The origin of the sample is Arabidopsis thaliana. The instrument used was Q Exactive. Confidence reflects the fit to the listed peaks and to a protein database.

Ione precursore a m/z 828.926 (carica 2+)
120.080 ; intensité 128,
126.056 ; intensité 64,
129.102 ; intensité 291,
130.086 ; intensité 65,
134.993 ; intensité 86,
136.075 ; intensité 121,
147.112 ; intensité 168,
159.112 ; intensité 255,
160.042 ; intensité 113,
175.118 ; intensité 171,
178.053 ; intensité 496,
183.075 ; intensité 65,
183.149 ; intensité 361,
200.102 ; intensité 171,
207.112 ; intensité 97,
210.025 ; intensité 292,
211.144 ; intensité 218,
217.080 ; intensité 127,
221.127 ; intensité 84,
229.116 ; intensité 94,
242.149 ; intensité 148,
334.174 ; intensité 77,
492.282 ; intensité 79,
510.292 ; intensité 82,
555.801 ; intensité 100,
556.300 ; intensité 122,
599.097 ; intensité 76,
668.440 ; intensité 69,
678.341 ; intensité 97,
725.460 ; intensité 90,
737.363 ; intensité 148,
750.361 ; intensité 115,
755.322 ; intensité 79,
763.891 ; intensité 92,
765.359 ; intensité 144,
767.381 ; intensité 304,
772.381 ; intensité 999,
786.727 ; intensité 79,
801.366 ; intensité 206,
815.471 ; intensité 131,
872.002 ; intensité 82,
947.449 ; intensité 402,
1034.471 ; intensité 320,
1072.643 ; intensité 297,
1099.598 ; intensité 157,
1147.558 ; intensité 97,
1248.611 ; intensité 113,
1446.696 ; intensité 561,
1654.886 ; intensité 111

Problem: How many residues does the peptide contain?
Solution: 15 residues in total.

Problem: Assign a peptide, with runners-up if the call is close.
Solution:
- LPPTTLSPGDMVC[+57.0215]IR - 0.99

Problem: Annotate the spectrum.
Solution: {"772.38": "y14 2+", "1446.70": "y13", "947.45": "y8", "183.15": "a2", "1034.47": "y9", "211.14": "b2", "175.12": "y1", "1248.61": "y11", "1147.56": "y10", "678.34": "y5", "510.29": "b5", "492.28": "b5-H2O"}

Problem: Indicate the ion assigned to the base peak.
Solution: m/z: 772.381 | Ion: y14 2+ | Description: the last 14 residues (PPTTLSPGDMVCIR), charge 2+

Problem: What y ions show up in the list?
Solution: y1, y5, y8, y9, y10, y11, y13 and y14.

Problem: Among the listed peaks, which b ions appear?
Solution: b2 and b5.